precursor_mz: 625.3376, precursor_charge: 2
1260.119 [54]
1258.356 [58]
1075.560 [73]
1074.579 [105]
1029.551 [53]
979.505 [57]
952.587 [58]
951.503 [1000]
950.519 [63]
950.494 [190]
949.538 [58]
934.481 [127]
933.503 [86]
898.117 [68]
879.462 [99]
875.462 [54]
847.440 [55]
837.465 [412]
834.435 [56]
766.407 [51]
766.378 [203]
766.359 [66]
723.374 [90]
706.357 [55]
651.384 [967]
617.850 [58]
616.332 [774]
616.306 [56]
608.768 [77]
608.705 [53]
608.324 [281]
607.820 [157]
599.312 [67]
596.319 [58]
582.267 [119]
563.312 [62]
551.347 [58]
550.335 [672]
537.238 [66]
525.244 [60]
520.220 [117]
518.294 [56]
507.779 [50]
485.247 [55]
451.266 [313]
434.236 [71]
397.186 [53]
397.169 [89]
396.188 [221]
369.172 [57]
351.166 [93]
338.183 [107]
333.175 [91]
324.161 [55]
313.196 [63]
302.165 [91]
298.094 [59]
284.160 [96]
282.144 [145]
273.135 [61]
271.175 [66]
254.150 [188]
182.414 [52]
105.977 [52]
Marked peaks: 271.175: a2 | 282.144: b2-NH3 | 338.183: y2 | 396.188: b3-NH3 | 434.236: y3-NH3 | 451.266: y3 | 550.335: y4 | 582.267: b4-NH3 | 616.332: parent-H2O^2 | 651.384: y5 | 837.465: y6 | 933.503: y7-H2O | 934.481: y7-NH3 | 951.503: y7 | 1075.560: b8
Candidates, best first:
  [Carbamidomethyl]-QINWTVLYR | toss-up, 50%
Measured neutral mass: 1248.661 Da

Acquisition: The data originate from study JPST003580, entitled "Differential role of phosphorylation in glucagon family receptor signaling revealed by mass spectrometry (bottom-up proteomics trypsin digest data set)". Origin (species): Homo sapiens. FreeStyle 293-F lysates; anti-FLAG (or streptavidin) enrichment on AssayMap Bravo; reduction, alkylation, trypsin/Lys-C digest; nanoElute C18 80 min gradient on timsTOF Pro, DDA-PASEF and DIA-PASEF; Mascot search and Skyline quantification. Experimental condition: strain: FreeStyle 293-F; material: cells; treatment: biotinylated GCGR antagonist; dose: 1 µM; time: 10 min. Digest: trypsin.